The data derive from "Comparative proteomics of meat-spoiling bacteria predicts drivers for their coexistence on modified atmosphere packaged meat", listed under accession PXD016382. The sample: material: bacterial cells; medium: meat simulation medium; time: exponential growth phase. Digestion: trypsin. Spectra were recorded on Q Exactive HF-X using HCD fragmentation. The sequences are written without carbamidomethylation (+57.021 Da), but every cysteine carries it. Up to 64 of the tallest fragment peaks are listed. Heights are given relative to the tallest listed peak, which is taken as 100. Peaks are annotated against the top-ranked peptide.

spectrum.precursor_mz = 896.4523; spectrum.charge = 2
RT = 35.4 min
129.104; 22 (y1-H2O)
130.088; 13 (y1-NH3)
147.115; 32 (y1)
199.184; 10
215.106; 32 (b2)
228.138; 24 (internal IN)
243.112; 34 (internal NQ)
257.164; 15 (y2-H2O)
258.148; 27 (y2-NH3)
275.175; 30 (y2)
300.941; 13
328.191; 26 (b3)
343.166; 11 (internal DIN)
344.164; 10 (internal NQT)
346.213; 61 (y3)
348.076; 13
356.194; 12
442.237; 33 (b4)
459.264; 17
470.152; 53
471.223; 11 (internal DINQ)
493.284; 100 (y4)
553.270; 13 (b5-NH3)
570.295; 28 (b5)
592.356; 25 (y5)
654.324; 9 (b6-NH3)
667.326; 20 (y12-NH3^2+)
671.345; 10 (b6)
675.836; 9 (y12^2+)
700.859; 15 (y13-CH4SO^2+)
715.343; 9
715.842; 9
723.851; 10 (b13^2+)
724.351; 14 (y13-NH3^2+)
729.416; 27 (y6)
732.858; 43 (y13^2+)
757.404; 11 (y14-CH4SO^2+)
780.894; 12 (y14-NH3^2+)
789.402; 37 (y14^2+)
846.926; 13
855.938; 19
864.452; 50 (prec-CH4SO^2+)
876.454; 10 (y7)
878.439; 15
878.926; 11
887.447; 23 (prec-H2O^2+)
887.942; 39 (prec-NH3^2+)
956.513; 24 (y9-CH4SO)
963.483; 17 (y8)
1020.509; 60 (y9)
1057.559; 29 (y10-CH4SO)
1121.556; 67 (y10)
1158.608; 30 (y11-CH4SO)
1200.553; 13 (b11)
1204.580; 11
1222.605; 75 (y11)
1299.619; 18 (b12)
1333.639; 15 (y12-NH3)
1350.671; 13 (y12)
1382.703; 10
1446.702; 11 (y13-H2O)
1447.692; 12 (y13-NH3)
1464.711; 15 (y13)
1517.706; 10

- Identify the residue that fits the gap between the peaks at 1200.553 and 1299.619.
  Gap 99.066: valine (V), residue mass 99.068.

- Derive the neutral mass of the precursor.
  1790.890 Da, the result of (m/z minus 1.00728) times 2.

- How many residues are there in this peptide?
  It contains 16 residues.

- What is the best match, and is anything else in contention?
  #1 VDINQTTGSM(ox)HVFAQK 0.99

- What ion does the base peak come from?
  The ion y4 gives the peak at m/z 493.284; it corresponds to the last 4 residues (FAQK), charge 1+.

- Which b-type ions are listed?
  b2, b3, b4, b5, b6, b11, b12 and b13.

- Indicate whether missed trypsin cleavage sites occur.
  The peptide contains none.